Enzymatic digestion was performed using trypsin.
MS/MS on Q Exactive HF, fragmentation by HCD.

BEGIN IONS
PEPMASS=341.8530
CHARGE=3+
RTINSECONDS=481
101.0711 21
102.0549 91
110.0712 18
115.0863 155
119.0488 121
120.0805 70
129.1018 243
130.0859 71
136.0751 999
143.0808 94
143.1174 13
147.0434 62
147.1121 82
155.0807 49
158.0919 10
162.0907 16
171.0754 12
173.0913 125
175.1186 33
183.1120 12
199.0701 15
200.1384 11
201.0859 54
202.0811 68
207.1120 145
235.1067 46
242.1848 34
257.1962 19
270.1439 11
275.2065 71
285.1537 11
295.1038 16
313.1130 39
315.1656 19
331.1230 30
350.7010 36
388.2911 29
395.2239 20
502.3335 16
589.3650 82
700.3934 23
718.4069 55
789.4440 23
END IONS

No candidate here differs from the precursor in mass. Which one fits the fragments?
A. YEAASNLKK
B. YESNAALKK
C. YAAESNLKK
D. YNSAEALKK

C
Matched b and y ions by option: 5 for A, 3 for B, 9 for C and 3 for D.

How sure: firm, 99%
Peaks accounted for: 102.05 [imm. E]; 115.09 [internal AA-CO]; 129.10 [y1-H2O]; 130.09 [y1-NH3]; 136.08 [imm. Y]; 143.08 [internal AA]; 147.11 [y1]; 173.09 [internal AE-CO]; 201.09 [internal AE]; 202.08 [internal SN]; 207.11 [a2]; 235.11 [b2]; 242.18 [internal LK]; 257.20 [y2-H2O]; 275.21 [y2]; 313.11 [internal ESN-H2O]; 315.17 [internal SNL]; 331.12 [internal ESN]; 350.70 [y6-H2O^2]; 388.29 [y3]; 395.22 [y7^2]; 502.33 [y4]; 589.37 [y5]; 700.39 [y6-H2O]; 718.41 [y6]; 789.44 [y7]